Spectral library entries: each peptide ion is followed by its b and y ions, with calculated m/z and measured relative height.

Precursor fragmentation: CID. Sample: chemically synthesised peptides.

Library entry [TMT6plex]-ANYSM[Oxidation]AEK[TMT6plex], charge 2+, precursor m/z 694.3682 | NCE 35
301.207 36 b1
376.276 100 y1
415.250 44 b2
487.247 12 y6++
505.318 44 y2
544.268 4 y7++
576.355 52 y3
578.314 64 b3
665.346 68 b4
723.391 12 y4
810.423 48 y5
812.381 24 b5
883.418 16 b6
973.486 16 y6
1012.461 68 b7
1087.529 36 y7

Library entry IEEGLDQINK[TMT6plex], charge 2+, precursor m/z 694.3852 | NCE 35
243.134 4 b2
372.177 4 b3
376.276 28 y1
423.748 1 y5++
429.198 5 b4
490.319 100 y2
508.801 3 y7++
542.282 9 b5
573.322 48 y8++
603.403 39 y3
637.843 13 y9++
657.309 17 b6
731.461 22 y4
785.368 14 b7
846.488 38 y5
898.452 40 b8
959.572 5 y6
1012.495 9 b9
1016.594 13 y7
1145.636 4 y8

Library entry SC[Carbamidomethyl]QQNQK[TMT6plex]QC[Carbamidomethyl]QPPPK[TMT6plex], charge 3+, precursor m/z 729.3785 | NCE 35
248.070 8 b2
285.694 4 y3++
334.221 35 y4++
376.129 4 b3
398.250 2 y5++
473.328 14 y2
478.265 4 y6++
542.295 5 y7++
552.277 10 b7++
570.381 16 y3
616.306 25 b8++
618.230 8 b5
667.434 100 y4
696.322 13 b9++
720.924 39 y8++
746.289 7 b6
760.351 71 b10++
784.953 2 y9++
795.493 7 y5
808.877 15 b11++
841.974 8 y10++
906.004 10 y11++
955.523 5 y6
970.033 8 y12++
1083.582 2 y7
1103.547 4 b7
1231.605 5 b8
1391.636 5 b9
1519.694 15 b10

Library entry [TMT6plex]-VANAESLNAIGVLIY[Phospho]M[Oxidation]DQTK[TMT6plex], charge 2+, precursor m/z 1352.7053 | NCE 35
376.276 3 y1
400.276 4 b2
477.323 3 y2
514.319 7 b3
585.356 9 b4
605.382 32 y3
714.398 25 b5
720.409 6 y4
801.430 11 b6
803.412 11 y11++
867.444 11 y5
895.952 3 y13++
914.514 21 b7
996.010 5 y15++
1028.557 40 b8
1060.531 3 y16++
1096.050 6 y17++
1099.594 58 b9
1110.474 28 y6
1153.071 9 y18++
1188.590 17 y19++
1212.679 100 b10
1223.558 27 y7
1269.700 26 b11
1336.642 43 y8
1368.768 38 b12
1435.711 8 y9
1481.853 23 b13
1492.732 51 y10
1594.937 22 b14
1605.816 14 y11
1676.853 16 y12
1790.896 8 y13
1837.966 2 b15
1903.980 1 y14
1985.002 2 b16
1991.012 6 y15